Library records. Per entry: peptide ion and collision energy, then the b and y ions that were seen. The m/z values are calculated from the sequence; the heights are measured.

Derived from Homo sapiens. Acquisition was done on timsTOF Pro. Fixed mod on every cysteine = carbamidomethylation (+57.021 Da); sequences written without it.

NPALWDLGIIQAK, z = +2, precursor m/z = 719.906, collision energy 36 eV
218.150	49	y2
283.140	54	b3
346.208	58	y3
396.224	48	b4
459.293	37	y4
629.398	100	y6
697.330	44	b6
742.482	30	y7
857.509	60	y8
1043.588	46	y9
1156.672	25	y10
1292.700	42	b12

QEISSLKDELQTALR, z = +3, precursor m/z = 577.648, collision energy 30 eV
359.240	65	y3
460.288	49	y4
537.301	51	y9++
572.298	65	b10++
588.346	51	y5
593.843	66	y10++
680.875	100	y12++
737.417	57	y13++
830.473	70	y7
945.500	38	y8

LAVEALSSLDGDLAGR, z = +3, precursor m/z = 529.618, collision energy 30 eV
284.197	66	b3
303.178	43	y3
413.239	20	b4
416.262	7	y4
484.277	48	b5
531.289	53	y5
552.288	44	y11++
588.310	55	y6
597.361	89	b6
703.337	100	y7
816.421	34	y8
903.453	23	y9
990.485	37	y10
1171.584	22	b12
1174.606	35	y12

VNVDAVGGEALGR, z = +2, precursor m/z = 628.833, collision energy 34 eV
214.119	13	b2
232.140	4	y2
313.187	8	b3
345.224	6	y3
416.262	14	y4
428.214	14	b4
499.251	37	b5
545.304	11	y5
598.320	16	b6
602.326	51	y6
655.341	7	b7
659.347	64	y7
712.362	7	b8
758.416	82	y8
829.453	100	y9
841.405	8	b9
912.442	3	b10
944.480	83	y10
1025.526	3	b11
1043.548	43	y11
1157.591	9	y12

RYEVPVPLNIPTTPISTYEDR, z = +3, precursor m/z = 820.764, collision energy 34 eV
372.706	12	b6++
419.188	5	y3
421.232	25	b7++
449.214	12	b3
477.774	10	b8++
490.738	8	y8++
534.795	28	b9++
541.262	12	y9++
548.283	17	b4
582.252	6	y4
591.338	15	b10++
639.864	14	b11++
640.312	43	y11++
645.336	6	b5
683.299	4	y5
690.388	7	b12++
696.854	7	y12++
740.912	6	b13++
744.404	100	b6
753.875	7	y13++
770.332	23	y6
789.438	11	b14++
810.417	12	y14++
841.457	6	b7
845.980	12	b15++
858.944	14	y15++
883.416	7	y7
954.541	13	b8
980.468	30	y8
1068.584	20	b9
1081.516	9	y9
1086.073	7	b19++
1181.668	35	b10
1182.564	6	y10
1279.616	30	y11
1379.768	6	b12
1392.701	2	y12
1480.816	4	b13